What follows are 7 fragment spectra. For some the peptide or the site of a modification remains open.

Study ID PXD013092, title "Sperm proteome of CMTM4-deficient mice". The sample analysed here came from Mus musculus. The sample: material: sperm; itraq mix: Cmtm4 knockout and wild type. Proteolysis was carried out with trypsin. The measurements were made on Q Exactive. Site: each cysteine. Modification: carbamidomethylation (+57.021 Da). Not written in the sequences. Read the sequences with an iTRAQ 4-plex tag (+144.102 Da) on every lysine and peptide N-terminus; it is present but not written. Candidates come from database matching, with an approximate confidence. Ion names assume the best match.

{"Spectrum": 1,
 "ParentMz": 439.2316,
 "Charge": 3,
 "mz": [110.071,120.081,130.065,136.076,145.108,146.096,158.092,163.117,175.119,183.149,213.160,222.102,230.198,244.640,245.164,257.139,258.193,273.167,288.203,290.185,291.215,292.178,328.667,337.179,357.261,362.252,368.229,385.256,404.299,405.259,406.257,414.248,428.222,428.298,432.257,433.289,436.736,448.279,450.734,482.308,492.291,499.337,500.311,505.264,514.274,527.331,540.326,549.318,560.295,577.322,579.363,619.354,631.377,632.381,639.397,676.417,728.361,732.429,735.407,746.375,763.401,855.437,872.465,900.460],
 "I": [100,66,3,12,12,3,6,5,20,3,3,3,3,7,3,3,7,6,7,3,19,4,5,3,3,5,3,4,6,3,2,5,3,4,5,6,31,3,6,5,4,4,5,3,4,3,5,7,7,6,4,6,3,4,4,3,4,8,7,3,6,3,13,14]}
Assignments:
292.178  b1
448.279  b2
577.322  b3
763.401  b4
900.460  b5
450.734  b5^2
560.295  b3-NH3
746.375  b4-NH3
735.407  a4
872.465  a5
110.071  imm. H
120.081  imm. F
145.108  tag ion
What it could be: {"FREWHHFL": "very weak, 35%"}

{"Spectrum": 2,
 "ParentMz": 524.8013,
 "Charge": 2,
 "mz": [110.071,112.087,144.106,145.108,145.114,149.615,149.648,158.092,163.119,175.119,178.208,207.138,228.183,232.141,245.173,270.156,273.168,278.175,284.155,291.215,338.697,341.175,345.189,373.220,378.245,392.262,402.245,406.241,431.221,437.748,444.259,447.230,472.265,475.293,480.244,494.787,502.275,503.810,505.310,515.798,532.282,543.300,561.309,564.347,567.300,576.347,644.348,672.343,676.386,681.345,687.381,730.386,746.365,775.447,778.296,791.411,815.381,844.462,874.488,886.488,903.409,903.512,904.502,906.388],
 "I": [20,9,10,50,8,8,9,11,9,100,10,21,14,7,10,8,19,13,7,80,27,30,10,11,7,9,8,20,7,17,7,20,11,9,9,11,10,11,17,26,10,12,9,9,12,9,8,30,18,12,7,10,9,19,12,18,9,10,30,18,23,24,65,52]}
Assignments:
291.215  y1
406.241  y2
505.310  y3
576.347  y4
775.447  y6
273.168  b1
472.265  b3
543.300  b4
687.381  y5-NH3
245.173  a1
145.108  tag ion
What it could be: {"QAQAVDK selected as M+1": "strong, 90%"}
Mods: only the fixed ones
Formula: C39[13C]6H78N12[15N]2O14
Monoisotopic mass: 1046.5964 Da
Stretches of unproven order: A2-Q3

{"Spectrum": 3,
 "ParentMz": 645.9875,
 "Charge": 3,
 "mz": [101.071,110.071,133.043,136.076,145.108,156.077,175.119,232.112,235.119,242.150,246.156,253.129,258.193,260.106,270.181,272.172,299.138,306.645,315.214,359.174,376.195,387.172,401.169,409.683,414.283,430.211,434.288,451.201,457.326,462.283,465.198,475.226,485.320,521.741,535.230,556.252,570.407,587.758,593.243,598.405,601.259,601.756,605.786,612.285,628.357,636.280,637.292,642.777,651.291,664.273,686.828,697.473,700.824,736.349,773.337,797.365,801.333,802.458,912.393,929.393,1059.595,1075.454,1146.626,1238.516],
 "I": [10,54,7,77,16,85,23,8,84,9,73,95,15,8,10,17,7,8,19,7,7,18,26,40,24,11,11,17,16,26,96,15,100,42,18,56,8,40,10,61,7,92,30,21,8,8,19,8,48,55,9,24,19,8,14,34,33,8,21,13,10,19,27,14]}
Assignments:
156.077  y1
253.129  y2
246.156  b1
535.230  b3
664.273  b4
801.333  b5
401.169  b5^2
929.393  b6
465.198  b6^2
521.741  b7^2
601.756  b8^2
651.291  b9^2
700.824  b10^2
736.349  b11^2
235.119  y2-H2O
593.243  b8-NH3^2
642.777  b9-NH3^2
636.280  a4
773.337  a5
232.112  CV-CO internal
242.150  QL internal
260.106  CV internal
270.181  VVA internal
359.174  CVV internal
430.211  CVVA internal
101.071  imm. Q
110.071  imm. H
133.043  imm. C(cam)
145.108  tag ion
What it could be: {"TCEEHQLCVVAVLPH": "very strong, 99%"}
Mods: only the fixed ones
Formula: C80[13C]3H134N23[15N]O25S2
Monoisotopic mass: 1934.9464 Da
Error: -3.0 ppm
Stretches of unproven order: C2-E3, V12-L13

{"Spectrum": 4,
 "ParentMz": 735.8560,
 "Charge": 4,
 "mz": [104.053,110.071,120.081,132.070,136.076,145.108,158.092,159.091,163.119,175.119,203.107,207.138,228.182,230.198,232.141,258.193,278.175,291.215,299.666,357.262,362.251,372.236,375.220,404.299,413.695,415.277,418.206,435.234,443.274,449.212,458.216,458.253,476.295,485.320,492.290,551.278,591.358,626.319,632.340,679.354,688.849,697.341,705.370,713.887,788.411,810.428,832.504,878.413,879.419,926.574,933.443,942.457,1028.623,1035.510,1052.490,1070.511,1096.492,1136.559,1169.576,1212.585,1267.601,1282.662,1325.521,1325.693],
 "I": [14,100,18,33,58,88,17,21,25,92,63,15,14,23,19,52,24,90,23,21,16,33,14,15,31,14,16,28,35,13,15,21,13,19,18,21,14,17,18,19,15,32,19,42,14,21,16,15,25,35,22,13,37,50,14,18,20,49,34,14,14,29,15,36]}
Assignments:
175.119  y1
458.253  y3
926.574  y6
258.193  b1
626.319  b4
458.216  b7^2
158.092  y1-NH3
413.695  b6-H2O^2
449.212  b7-H2O^2
1096.492  b19-H2O^2
230.198  a1
104.053  imm. M
110.071  imm. H
136.076  imm. Y
159.091  imm. W
145.108  tag ion
What it could be: {"LCAHMSAMTATCQDAGYPVKPWR selected as M+1": "moderate, 65%"}

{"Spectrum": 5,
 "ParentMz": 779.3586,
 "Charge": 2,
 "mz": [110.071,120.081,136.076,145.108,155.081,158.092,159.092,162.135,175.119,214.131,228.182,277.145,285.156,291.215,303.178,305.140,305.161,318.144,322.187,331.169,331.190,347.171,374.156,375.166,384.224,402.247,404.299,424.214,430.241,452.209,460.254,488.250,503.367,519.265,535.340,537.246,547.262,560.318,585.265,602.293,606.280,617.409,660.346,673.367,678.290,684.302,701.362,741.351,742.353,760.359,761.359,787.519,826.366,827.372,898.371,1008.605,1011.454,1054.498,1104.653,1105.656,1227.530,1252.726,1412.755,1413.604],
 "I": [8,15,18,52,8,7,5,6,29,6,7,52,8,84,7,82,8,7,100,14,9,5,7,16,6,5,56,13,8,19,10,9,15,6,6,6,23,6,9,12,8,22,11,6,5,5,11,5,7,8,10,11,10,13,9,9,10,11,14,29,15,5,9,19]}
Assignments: nothing assigned
What it could be: no peptide assigned

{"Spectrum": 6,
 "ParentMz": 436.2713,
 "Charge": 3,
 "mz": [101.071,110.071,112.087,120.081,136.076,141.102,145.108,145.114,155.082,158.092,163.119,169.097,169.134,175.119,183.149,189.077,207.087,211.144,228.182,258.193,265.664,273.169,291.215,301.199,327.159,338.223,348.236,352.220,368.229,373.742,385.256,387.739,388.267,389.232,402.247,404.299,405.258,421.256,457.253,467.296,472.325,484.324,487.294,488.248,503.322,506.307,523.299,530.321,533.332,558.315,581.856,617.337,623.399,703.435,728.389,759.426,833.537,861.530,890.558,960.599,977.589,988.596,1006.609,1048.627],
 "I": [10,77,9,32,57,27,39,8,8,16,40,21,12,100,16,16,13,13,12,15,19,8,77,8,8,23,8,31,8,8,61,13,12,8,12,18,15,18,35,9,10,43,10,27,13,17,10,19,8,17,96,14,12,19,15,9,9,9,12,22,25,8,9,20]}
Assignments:
291.215  y1
348.236  y2
405.258  y3
833.537  y6
258.193  b1
402.247  b5^2
145.108  tag ion
What it could be: {"IN[Deamidated]TKGVGGK": "strong, 85%"}
Mods: deamidation on N2
Formula: C49[13C]9H103N14[15N]3O16
Monoisotopic mass: 1305.7982 Da
Error: -4.7 ppm
Stretches of unproven order: N2-T3, K4-G5

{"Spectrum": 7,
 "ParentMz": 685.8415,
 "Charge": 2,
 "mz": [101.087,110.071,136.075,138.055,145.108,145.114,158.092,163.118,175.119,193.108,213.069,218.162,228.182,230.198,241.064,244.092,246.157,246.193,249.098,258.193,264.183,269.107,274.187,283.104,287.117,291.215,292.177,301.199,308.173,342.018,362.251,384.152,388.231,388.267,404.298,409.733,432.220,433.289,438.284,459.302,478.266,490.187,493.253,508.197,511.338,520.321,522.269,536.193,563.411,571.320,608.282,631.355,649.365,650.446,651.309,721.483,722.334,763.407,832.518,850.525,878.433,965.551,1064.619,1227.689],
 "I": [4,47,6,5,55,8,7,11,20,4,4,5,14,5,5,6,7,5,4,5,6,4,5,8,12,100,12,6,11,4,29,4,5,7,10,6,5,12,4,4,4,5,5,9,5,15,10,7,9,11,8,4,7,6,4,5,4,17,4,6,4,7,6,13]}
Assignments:
291.215  y1
362.251  y2
433.289  y3
520.321  y4
649.365  y5
763.407  y6
878.433  y7
292.177  b1
493.253  b3
608.282  b4
274.187  y1-NH3
631.355  y5-H2O
264.183  a1
145.108  tag ion
What it could be: {"FSNN[Deamidated]NESAAK": "very strong, 99%"}
Mods: deamidation on N4
Formula: C52[13C]6H91N15[15N]2O21
Monoisotopic mass: 1369.6717 Da
Error: -2.4 ppm
Stretches of unproven order: S2-N3